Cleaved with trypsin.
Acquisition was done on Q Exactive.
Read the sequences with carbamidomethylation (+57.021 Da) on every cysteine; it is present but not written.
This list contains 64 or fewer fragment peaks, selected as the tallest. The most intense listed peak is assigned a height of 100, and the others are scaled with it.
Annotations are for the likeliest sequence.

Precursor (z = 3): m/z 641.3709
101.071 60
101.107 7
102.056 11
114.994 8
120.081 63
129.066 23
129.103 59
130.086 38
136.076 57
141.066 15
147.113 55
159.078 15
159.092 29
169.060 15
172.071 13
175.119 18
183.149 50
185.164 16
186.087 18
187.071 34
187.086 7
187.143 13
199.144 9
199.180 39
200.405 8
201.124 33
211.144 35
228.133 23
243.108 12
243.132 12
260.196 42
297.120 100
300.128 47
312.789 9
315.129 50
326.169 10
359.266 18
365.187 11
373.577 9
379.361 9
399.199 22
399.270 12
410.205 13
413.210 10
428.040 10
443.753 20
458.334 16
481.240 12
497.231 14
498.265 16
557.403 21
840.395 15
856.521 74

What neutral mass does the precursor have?
(m/z − 1.00728) × 3 = 1921.091 Da.

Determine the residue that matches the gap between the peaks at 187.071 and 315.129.
The gap amounts to 128.058; the matching residue is glutamine (Q) at residue mass 128.059.

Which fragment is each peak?
147.113 y1 +K, 260.196 y2 +L, 359.266 y3 +V, 458.334 y4 +V, 557.403 y5 +V, 856.521 y8 +GNQ, 187.071 b2 +EG, 315.129 b3 +Q, 129.103 y1-H2O, 130.086 y1-NH3, 169.060 b2-H2O, 297.120 b3-H2O, 410.205 b4-H2O, 497.231 b5-H2O, 102.056 a1, 159.078 a2, 300.128 internal-GNQ, 326.169 internal-DPI, 399.199 internal-GNQV, 101.071 immonium Q, 101.107 immonium K

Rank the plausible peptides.
1. EGQISDPILLGNQVVVLK 99%

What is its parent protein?
peptidylprolyl isomerase (FUT82_09410, A0AAE6ITX9, Treponema phagedenis), residues 426 to 443; it is shared, with other genes numbering 1.

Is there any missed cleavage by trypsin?
It has none.